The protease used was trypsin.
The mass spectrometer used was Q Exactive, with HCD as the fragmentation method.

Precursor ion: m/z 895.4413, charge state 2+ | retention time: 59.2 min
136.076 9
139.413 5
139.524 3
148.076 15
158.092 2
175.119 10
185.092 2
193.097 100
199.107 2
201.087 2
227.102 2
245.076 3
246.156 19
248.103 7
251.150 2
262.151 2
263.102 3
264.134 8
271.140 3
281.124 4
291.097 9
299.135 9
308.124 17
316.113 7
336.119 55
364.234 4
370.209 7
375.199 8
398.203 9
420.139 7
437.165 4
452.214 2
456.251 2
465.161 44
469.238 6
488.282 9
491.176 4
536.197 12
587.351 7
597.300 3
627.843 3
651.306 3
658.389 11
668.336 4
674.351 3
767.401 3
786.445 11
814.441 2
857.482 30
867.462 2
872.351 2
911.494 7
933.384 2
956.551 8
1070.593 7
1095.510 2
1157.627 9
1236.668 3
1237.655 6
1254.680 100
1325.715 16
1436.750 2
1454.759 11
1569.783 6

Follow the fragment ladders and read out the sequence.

Neutral precursor mass: 1788.868 Da, from m/z 895.4413 at charge 2+.

Beginning at water plus a proton (19.018), read the y ions from the C-terminus:
y1 175.119: +156.101 = R
y2 246.156: +71.037 = A
y3 375.199: +129.043 = E
y4 488.282: +113.083 = L/I
y5 587.351: +99.069 = V
y6 658.389: +71.038 = A
y7 786.445: +128.056 = Q
y8 857.482: +71.037 = A
y9 956.551: +99.069 = V
y10 1070.593: +114.042 = N
y11 1157.627: +87.034 = S
y12 1254.680: +97.053 = P
y13 1325.715: +71.035 = A
y14 1454.759: +129.044 = E
y15 1569.783: +115.024 = D
Remaining mass between the last y ion and MH+: 220.09 = Y with the terminal +57.02

We read the b series from the N-terminus, starting from a proton (1.007):
b ion 336.119: +335.112 = a gap, not read here
b ion 465.161: +129.042 = E
b ion 536.197: +71.036 = A

The peptide in the match is (+57.02)-YDEAPSNVAQAVIEAR, at 1788.864 Da by calculation. The steps do not tell L from I, so the letters chosen there are not shown by the ladders.

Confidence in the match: good
Identified fragments: {"y1": 175.119, "y2": 246.156, "y3": 375.199, "y4": 488.282, "y5": 587.351, "y6": 658.389, "y7": 786.445, "y8": 857.482, "y9": 956.551, "y10": 1070.593, "y11": 1157.627, "y12": 1254.680, "y12++": 627.843, "y13": 1325.715, "y14": 1454.759, "y15": 1569.783, "b2": 336.119, "b3": 465.161, "b4": 536.197, "y1-NH3": 158.092, "y12-H2O": 1236.668, "y12-NH3": 1237.655, "y14-H2O": 1436.750, "a1": 193.097, "a2": 308.124, "a3": 437.165, "PS internal": 185.092, "EA internal": 201.087, "DE internal": 245.076, "AQA internal": 271.140, "PSN-H2O internal": 281.124, "PSN internal": 299.135, "DEA internal": 316.113, "VAQA internal": 370.209, "PSNV internal": 398.203, "PSNVA internal": 469.238, "PSNVAQ internal": 597.300, "imm. Y": 136.076}